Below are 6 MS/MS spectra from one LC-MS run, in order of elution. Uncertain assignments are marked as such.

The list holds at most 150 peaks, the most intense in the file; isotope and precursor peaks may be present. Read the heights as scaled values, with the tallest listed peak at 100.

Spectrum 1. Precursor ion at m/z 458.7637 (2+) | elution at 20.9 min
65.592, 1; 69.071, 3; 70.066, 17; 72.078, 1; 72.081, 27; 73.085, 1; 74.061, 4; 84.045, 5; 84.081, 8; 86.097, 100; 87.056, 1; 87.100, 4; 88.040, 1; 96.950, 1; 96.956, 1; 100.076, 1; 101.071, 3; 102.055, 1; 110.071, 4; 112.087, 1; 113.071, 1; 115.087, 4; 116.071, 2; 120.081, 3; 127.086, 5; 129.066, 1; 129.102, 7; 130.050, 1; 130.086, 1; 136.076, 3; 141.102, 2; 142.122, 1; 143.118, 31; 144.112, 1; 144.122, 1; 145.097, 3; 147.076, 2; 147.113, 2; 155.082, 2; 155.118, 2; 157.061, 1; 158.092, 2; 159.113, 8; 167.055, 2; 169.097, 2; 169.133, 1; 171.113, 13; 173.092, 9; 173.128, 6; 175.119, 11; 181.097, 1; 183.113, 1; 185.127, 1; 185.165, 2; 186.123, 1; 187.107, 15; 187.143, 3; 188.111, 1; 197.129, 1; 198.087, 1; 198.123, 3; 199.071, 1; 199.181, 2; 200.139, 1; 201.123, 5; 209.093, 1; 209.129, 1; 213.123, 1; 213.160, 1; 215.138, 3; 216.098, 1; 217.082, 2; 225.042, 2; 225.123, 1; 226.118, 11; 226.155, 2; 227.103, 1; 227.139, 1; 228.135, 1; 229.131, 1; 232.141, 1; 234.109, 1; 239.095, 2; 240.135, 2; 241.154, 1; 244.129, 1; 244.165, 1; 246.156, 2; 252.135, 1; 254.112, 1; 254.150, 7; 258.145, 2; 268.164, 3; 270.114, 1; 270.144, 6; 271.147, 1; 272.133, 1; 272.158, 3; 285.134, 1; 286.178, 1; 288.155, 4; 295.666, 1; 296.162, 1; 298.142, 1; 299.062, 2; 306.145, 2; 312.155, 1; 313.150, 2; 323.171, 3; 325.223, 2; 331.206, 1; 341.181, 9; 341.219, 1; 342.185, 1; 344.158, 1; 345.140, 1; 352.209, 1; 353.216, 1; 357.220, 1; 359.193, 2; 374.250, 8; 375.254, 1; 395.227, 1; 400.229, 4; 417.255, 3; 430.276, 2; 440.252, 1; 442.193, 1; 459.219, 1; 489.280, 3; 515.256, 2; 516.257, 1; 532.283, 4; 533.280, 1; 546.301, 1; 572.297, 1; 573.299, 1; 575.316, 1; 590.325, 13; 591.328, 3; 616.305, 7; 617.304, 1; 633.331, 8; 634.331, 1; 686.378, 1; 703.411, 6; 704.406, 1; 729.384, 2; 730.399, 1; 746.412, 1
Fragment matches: 175.119 (y1), 246.156 (y2), 417.255 (y3), 532.283 (y4), 633.331 (y5), 746.412 (y6), 171.113 (b2), 158.092 (y1-NH3), 229.131 (y2-NH3), 400.229 (y3-NH3), 515.256 (y4-NH3), 616.305 (y5-NH3), 729.384 (y6-NH3), 143.118 (a2), 459.219 (internal-TDK(carb)A), 74.061 (immonium T), 86.097 (immonium L/I), 88.040 (immonium D), 112.087 (immonium R-NH3), 87.100 (immonium L/I isotope), 144.122 (a2 isotope), 516.257 (y4-NH3 isotope), 617.304 (y5-NH3 isotope), 634.331 (y5 isotope)
Rank 1: GLITDK(carb)AR
Assignment confidence: 0.90

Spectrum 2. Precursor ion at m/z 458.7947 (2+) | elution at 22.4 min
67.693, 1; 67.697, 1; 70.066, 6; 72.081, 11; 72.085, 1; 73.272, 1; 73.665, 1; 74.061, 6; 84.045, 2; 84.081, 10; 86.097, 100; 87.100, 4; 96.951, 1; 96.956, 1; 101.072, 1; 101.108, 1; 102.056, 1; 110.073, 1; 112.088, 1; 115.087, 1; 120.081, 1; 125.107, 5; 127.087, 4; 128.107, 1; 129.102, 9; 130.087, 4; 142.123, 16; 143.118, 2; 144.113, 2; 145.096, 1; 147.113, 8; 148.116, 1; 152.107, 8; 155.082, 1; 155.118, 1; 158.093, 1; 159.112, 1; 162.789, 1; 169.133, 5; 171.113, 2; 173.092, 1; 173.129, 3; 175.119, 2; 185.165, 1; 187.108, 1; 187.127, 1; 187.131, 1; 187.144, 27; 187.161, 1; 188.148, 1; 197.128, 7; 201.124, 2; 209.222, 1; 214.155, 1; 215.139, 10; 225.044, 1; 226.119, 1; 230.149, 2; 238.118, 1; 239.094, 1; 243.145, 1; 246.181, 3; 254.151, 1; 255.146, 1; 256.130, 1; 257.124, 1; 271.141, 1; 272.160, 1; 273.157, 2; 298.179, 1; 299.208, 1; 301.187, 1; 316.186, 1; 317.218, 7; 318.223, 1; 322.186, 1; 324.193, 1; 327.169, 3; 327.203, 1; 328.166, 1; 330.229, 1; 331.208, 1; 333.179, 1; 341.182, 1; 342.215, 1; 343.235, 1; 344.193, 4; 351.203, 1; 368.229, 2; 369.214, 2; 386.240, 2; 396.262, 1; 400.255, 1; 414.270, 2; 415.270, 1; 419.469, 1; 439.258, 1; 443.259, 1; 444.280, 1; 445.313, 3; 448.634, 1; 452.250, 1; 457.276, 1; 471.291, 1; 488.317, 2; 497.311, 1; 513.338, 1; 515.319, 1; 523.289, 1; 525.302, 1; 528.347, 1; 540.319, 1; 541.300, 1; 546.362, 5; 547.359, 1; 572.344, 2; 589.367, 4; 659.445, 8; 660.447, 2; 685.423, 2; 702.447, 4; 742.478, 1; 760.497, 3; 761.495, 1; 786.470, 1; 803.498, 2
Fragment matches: 147.113 (y1), 246.181 (y2), 317.218 (y3), 488.317 (y4), 589.367 (y5), 702.447 (y6), 803.498 (y7), 215.139 (b2), 129.102 (y1-H2O), 130.087 (y1-NH3), 299.208 (y3-H2O), 471.291 (y4-NH3), 572.344 (y5-NH3), 685.423 (y6-NH3), 786.470 (y7-NH3), 197.128 (b2-H2O), 327.203 (b6-H2O²⁺), 187.144 (a2), 143.118 (internal-AV-CO), 171.113 (internal-AV), 243.145 (internal-K(carb)A), 255.146 (internal-TK(carb)-H2O), 273.157 (internal-TK(carb)), 316.186 (internal-TLT), 342.215 (internal-K(carb)AV), 344.193 (internal-TK(carb)A), 368.229 (internal-LTK(carb)-H2O), 386.240 (internal-LTK(carb)), 443.259 (internal-TK(carb)AV), 457.276 (internal-LTK(carb)A), 72.081 (immonium V), 74.061 (immonium T), 84.081 (immonium K-NH3), 86.097 (immonium L/I), 101.108 (immonium K), 87.100 (immonium L/I isotope), 148.116 (y1 isotope), 188.148 (a2 isotope), 318.223 (y3 isotope)
Rank 1: LTLTK(carb)AVK
Assignment confidence: 0.90

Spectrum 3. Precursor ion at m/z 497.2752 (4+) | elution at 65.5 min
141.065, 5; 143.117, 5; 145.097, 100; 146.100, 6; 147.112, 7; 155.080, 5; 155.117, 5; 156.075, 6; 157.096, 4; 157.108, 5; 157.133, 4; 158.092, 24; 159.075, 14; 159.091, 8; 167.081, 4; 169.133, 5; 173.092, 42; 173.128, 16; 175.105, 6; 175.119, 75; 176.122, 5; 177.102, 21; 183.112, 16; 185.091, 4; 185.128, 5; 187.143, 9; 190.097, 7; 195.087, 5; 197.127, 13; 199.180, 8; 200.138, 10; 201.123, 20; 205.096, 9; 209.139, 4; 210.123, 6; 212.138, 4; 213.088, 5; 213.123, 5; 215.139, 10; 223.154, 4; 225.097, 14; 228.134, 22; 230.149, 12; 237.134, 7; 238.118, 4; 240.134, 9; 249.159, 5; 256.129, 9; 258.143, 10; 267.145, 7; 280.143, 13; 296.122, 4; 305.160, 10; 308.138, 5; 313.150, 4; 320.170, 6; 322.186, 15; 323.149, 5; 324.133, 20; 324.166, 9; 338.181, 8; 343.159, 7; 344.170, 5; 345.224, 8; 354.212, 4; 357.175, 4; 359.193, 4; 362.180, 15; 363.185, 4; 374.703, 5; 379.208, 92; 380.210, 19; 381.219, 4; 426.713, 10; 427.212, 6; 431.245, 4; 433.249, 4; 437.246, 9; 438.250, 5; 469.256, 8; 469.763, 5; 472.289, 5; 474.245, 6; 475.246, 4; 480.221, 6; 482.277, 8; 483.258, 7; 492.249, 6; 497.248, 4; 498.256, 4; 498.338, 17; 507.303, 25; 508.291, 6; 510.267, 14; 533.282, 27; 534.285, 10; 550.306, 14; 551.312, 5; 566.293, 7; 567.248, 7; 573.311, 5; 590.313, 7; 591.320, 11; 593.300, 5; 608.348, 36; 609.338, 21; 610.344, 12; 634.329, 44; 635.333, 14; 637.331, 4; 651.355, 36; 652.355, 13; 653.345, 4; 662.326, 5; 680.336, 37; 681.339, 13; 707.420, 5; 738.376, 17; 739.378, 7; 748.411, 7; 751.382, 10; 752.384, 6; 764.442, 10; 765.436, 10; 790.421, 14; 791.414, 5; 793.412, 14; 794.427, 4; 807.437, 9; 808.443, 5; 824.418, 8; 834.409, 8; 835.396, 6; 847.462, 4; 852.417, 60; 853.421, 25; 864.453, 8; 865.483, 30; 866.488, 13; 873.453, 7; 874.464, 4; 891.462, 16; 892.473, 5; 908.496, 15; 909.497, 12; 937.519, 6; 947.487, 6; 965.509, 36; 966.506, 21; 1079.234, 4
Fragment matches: 175.119 (y1), 322.186 (y2), 379.208 (y3), 550.306 (y4), 651.355 (y5), 807.437 (y7), 908.496 (y8), 173.092 (b2), 510.267 (b5), 609.338 (b6), 738.376 (b7), 852.417 (b8), 426.713 (b8²⁺), 965.509 (b9), 483.258 (b9²⁺), 590.313 (b11²⁺), 157.108 (y1-H2O), 158.092 (y1-NH3), 305.160 (y2-NH3), 362.180 (y3-NH3), 533.282 (y4-NH3), 267.145 (y4-NH3²⁺), 634.329 (y5-NH3), 790.421 (y7-NH3), 891.462 (y8-NH3), 155.080 (b2-H2O), 492.249 (b5-H2O), 591.320 (b6-H2O), 834.409 (b8-H2O), 835.396 (b8-NH3), 947.487 (b9-H2O), 474.245 (b9-H2O²⁺), 145.097 (a2), 824.418 (a8), 141.065 (internal-TG-H2O), 157.096 (internal-GV), 157.133 (internal-AL-CO), 159.075 (internal-TG), 173.128 (internal-LS-CO), 177.102 (internal-GF-CO), 183.112 (internal-LS-H2O), 185.128 (internal-AL), 187.143 (internal-IT-CO), 197.127 (internal-IT-H2O), 200.138 (internal-NL-CO), 201.123 (internal-LS), 205.096 (internal-GF), 209.139 (internal-HV-CO), 215.139 (internal-IT), 225.097 (internal-SH), 228.134 (internal-NL), 237.134 (internal-HV), 240.134 (internal-TGV-H2O), 258.143 (internal-TGV), 320.170 (internal-LSH-H2O), 324.166 (internal-SHV), 338.181 (internal-LSH), 343.159 (internal-VEN), 357.175 (internal-ENL), 359.193 (internal-TGVT), 437.246 (internal-LSHV), 480.221 (internal-HVEN), 146.100 (a2 isotope), 176.122 (y1 isotope), 363.185 (y3-NH3 isotope), 380.210 (y3 isotope), 427.212 (b8²⁺ isotope), 438.250 (internal-LSHV isotope), 534.285 (y4-NH3 isotope), 551.312 (y4 isotope), 610.344 (b6 isotope), 635.333 (y5-NH3 isotope), 652.355 (y5 isotope), 739.378 (b7 isotope), 808.443 (y7 isotope), 853.421 (b8 isotope), 892.473 (y8-NH3 isotope), 909.497 (y8 isotope), 966.506 (b9 isotope)
Rank 1: TALSHVENLITGVTK(carb)GFR
Assignment confidence: 0.90

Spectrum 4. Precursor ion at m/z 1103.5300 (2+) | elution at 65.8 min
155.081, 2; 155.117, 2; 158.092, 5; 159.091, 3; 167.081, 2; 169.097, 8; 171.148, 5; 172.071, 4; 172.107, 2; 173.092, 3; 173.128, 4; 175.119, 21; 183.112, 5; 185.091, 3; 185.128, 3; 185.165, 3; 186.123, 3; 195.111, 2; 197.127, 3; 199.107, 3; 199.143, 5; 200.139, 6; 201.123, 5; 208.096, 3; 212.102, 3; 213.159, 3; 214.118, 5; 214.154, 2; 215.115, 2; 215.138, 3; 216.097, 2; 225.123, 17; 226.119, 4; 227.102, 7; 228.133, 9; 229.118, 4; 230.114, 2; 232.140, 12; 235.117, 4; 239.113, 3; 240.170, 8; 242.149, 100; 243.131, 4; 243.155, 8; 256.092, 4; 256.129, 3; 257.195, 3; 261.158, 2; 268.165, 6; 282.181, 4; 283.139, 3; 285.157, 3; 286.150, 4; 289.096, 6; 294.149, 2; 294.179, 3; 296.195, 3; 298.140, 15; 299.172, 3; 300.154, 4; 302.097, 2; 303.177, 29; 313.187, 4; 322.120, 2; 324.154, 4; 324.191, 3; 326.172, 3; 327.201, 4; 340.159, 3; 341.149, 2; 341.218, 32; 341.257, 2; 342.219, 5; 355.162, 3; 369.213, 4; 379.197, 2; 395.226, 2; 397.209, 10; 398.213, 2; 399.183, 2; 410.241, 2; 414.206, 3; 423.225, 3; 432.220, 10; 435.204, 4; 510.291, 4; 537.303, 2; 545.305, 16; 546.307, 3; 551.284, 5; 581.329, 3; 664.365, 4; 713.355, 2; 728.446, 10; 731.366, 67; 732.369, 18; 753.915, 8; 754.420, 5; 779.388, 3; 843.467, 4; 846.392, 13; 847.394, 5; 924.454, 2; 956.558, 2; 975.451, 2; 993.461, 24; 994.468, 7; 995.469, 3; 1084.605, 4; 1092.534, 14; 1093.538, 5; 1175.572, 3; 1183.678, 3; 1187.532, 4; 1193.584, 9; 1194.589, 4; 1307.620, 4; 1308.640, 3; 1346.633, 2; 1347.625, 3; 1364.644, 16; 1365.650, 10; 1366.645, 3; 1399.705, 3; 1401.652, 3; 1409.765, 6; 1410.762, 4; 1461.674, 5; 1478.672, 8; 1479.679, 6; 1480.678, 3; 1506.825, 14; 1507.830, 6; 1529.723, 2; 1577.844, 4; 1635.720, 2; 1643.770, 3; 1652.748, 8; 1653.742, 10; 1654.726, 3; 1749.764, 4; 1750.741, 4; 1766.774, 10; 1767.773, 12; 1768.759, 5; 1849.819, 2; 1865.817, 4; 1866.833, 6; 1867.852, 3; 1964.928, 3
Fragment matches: 175.119 (y1), 232.140 (y2), 303.177 (y3), 432.220 (y4), 545.305 (y5), 731.366 (y7), 846.392 (y8), 993.461 (y9), 1092.534 (y10), 1193.584 (y11), 1307.620 (y12), 1364.644 (y13), 1478.672 (y14), 1766.774 (y16), 242.149 (b2), 341.218 (b3), 158.092 (y1-NH3), 215.115 (y2-NH3), 286.150 (y3-NH3), 414.206 (y4-H2O), 713.355 (y7-H2O), 975.451 (y9-H2O), 1175.572 (y11-H2O), 1346.633 (y13-H2O), 1347.625 (y13-NH3), 225.123 (b2-NH3), 324.191 (b3-NH3), 537.303 (b5-NH3), 214.154 (a2), 171.148 (internal-VV-CO), 172.071 (internal-NG), 173.128 (internal-TV-CO), 183.112 (internal-TV-H2O), 186.123 (internal-VN-CO), 199.143 (internal-VV), 200.139 (internal-QV-CO), 201.123 (internal-TV), 214.118 (internal-VN), 215.138 (internal-EL-CO), 216.097 (internal-NT), 228.133 (internal-QV), 243.131 (internal-EL), 289.096 (internal-NC(pam)), 300.154 (internal-GEL), 302.097 (internal-DGE), 313.187 (internal-VVN), 327.201 (internal-QVV), 243.155 (b2 isotope), 342.219 (b3 isotope), 546.307 (y5 isotope), 732.369 (y7 isotope), 847.394 (y8 isotope), 994.468 (y9 isotope), 995.469 (y9 2nd isotope), 1093.538 (y10 isotope), 1194.589 (y11 isotope), 1365.650 (y13 isotope), 1366.645 (y13 2nd isotope), 1479.679 (y14 isotope), 1480.678 (y14 2nd isotope), 1767.773 (y16 isotope)
Rank 1: LQVVNC(pam)NGNTVFDGELEAGR
Assignment confidence: 0.75

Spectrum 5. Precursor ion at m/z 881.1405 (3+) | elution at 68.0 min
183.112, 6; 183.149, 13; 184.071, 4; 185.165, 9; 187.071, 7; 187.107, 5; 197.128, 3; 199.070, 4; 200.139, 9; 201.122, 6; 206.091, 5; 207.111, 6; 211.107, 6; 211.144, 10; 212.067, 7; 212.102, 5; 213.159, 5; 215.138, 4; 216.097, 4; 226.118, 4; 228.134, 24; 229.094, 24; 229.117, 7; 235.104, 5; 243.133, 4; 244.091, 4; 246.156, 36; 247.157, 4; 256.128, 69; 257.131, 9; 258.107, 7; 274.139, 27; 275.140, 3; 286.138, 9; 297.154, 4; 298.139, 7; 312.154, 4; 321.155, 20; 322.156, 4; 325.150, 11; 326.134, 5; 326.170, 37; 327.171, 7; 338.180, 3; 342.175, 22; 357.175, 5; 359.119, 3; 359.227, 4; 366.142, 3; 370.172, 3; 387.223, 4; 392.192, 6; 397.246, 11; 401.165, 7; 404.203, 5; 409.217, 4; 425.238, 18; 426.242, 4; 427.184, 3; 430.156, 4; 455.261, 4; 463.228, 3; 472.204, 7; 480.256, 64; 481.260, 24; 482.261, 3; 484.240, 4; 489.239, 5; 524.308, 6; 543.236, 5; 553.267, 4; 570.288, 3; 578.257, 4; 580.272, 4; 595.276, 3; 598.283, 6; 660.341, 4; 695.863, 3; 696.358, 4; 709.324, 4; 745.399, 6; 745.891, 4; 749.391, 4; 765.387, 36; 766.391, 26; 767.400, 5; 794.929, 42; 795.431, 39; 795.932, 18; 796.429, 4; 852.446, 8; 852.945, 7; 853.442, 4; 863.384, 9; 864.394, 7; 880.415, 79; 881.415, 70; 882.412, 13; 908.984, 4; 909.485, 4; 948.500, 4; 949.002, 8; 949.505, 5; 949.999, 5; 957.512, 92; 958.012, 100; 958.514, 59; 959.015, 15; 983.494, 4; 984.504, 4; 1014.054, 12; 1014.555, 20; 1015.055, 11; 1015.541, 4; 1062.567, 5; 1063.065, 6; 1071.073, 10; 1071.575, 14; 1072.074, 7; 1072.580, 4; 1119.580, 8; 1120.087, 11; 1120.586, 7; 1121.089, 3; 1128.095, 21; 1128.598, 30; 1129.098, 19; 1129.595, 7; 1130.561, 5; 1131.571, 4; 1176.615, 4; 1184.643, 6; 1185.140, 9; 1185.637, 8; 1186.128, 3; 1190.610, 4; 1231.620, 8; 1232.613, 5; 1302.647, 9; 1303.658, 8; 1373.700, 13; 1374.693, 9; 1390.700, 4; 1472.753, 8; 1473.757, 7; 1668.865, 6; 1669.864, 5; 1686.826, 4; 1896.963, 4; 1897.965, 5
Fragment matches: 246.156 (y2), 489.239 (y4), 660.341 (y11²⁺), 695.863 (y12²⁺), 745.399 (y13²⁺), 794.929 (y14²⁺), 852.446 (y15²⁺), 908.984 (y16²⁺), 957.512 (y17²⁺), 1014.054 (y18²⁺), 1071.073 (y19²⁺), 1128.095 (y20²⁺), 1184.643 (y21²⁺), 274.139 (b3), 387.223 (b4), 983.494 (y8-NH3), 1130.561 (y9-NH3), 1231.620 (y10-NH3), 1302.647 (y11-NH3), 1373.700 (y12-NH3), 1472.753 (y13-NH3), 948.500 (y17-H2O²⁺), 949.002 (y17-NH3²⁺), 1062.567 (y19-NH3²⁺), 1119.580 (y20-NH3²⁺), 256.128 (b3-H2O), 484.240 (b5-NH3), 598.283 (b6-NH3), 359.227 (a4), 183.149 (internal-LP-CO), 185.165 (internal-VI-CO), 187.107 (internal-SV), 200.139 (internal-IN-CO), 201.122 (internal-LD-CO), 211.144 (internal-LP), 213.159 (internal-VI), 216.097 (internal-NE-CO), 228.134 (internal-IN), 229.094 (internal-NN), 229.117 (internal-LD), 244.091 (internal-NE), 326.170 (internal-PLD), 342.175 (internal-INN), 425.238 (internal-PLDV), 455.261 (internal-INNL), 524.308 (internal-PLDVV), 247.157 (y2 isotope), 257.131 (b3-H2O isotope), 275.140 (b3 isotope), 327.171 (internal-PLD isotope), 426.242 (internal-PLDV isotope), 795.431 (y14²⁺ isotope), 795.932 (y14²⁺ 2nd isotope), 796.429 (y14²⁺ 3rd isotope), 852.945 (y15²⁺ isotope), 853.442 (y15²⁺ 2nd isotope), 909.485 (y16²⁺ isotope), 949.505 (y17-NH3²⁺ isotope), 949.999 (y17-NH3²⁺ 2nd isotope), 958.012 (y17²⁺ isotope), 958.514 (y17²⁺ 2nd isotope), 959.015 (y17²⁺ 3rd isotope), 984.504 (y8-NH3 isotope), 1014.555 (y18²⁺ isotope), 1015.055 (y18²⁺ 2nd isotope), 1063.065 (y19-NH3²⁺ isotope), 1071.575 (y19²⁺ isotope), 1072.074 (y19²⁺ 2nd isotope), 1072.580 (y19²⁺ 3rd isotope), 1120.087 (y20-NH3²⁺ isotope), 1120.586 (y20-NH3²⁺ 2nd isotope), 1121.089 (y20-NH3²⁺ 3rd isotope), 1128.598 (y20²⁺ isotope), 1129.098 (y20²⁺ 2nd isotope), 1129.595 (y20²⁺ 3rd isotope), 1131.571 (y9-NH3 isotope), 1185.140 (y21²⁺ isotope), 1185.637 (y21²⁺ 2nd isotope), 1303.658 (y11-NH3 isotope), 1374.693 (y12-NH3 isotope), 1473.757 (y13-NH3 isotope)
Rank 1: SSVINNLPLDVVAATFNLQRNEAR
Assignment confidence: 0.99

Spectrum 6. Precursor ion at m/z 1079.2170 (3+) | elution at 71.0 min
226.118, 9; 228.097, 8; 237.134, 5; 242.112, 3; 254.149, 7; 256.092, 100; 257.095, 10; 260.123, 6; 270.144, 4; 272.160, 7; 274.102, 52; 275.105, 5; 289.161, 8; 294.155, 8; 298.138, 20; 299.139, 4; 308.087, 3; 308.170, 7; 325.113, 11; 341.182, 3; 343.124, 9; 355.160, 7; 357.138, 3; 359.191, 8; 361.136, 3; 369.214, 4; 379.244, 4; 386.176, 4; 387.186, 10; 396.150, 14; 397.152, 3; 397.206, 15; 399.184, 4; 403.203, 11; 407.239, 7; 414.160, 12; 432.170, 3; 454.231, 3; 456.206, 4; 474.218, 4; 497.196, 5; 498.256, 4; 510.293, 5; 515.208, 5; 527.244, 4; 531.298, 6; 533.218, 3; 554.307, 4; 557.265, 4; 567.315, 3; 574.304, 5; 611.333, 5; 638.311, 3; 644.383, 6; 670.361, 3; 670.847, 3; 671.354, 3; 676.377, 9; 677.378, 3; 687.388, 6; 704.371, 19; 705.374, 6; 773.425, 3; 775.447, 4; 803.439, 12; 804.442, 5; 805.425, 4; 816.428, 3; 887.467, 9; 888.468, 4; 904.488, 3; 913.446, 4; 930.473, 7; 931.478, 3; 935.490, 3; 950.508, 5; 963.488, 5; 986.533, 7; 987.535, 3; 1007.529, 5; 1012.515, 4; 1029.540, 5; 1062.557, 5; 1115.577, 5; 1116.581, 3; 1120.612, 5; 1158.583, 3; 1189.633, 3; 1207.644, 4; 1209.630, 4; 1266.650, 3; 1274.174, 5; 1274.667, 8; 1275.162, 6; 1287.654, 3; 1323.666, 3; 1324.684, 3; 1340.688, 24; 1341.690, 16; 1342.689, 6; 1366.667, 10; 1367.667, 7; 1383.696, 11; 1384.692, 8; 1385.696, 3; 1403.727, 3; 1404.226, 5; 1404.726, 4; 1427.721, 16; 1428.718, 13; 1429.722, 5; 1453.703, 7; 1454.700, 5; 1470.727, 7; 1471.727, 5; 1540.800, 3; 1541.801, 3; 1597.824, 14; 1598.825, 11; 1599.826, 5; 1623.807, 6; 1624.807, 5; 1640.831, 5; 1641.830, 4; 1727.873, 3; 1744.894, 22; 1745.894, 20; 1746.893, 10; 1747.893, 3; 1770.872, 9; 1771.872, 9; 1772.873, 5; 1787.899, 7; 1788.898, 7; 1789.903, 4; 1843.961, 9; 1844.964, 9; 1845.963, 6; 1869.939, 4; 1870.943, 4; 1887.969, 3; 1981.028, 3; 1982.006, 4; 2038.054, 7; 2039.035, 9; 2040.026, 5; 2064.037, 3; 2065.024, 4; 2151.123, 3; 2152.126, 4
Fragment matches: no ion series assigned
Rank 1: no peptide assigned

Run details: Peptides were generated by digestion with trypsin. The fragmentation method was HCD.